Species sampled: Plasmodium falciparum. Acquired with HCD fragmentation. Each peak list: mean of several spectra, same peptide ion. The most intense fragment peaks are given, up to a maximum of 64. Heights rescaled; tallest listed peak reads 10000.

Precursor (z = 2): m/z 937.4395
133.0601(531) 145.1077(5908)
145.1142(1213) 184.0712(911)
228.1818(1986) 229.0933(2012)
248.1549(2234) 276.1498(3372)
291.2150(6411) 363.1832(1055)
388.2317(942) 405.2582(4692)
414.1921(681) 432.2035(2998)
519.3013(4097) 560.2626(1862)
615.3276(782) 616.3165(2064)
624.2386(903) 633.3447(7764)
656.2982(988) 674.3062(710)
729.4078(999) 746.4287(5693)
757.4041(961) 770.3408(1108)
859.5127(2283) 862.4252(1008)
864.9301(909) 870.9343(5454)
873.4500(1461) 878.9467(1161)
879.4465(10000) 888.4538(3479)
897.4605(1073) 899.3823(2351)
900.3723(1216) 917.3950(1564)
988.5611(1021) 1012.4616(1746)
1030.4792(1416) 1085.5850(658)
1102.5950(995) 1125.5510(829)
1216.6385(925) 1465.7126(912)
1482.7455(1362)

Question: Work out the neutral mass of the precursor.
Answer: Taking the proton mass 1.00728 off the m/z and then multiplying by 2 gives 1872.864 Da.

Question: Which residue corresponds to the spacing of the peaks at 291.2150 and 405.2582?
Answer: The spacing of 114.0432 matches asparagine (N), whose residue mass is 114.0429.

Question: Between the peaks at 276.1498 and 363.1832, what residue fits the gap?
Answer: The match is serine (S): gap 87.0334, residue mass 87.0320.

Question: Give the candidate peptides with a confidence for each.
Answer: [iTRAQ4plex]-MSS[Phospho]QNNEIINNNK[iTRAQ4plex]
Est. probability: 0.95

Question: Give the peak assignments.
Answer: 145.1077: whole tag; 229.0933: int(NN); 248.1549: a1; 276.1498: b1; 291.2150: y1; 363.1832: b2; 388.2317: y2-NH3; 405.2582: y2; 432.2035: b3-H3PO4; 519.3013: y3; 560.2626: b4-H3PO4; 615.3276: y4-H2O; 616.3165: y4-NH3; 633.3447: y4; 674.3062: b5-H3PO4; 729.4078: y5-NH3; 746.4287: y5; 859.5127: y6; 888.4538: precursor-H3PO4 2+; 917.3950: b7-H3PO4; 988.5611: y7; 1030.4792: b8-H3PO4; 1102.5950: y8; 1216.6385: y9

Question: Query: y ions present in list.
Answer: y1, y2, y3, y4, y5, y6, y7, y8 and y9.

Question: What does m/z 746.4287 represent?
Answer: That's y5 at m/z 746.4287, in other words the last 5 residues (INNNK), charge 1+.

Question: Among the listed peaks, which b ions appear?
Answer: b1 and b2.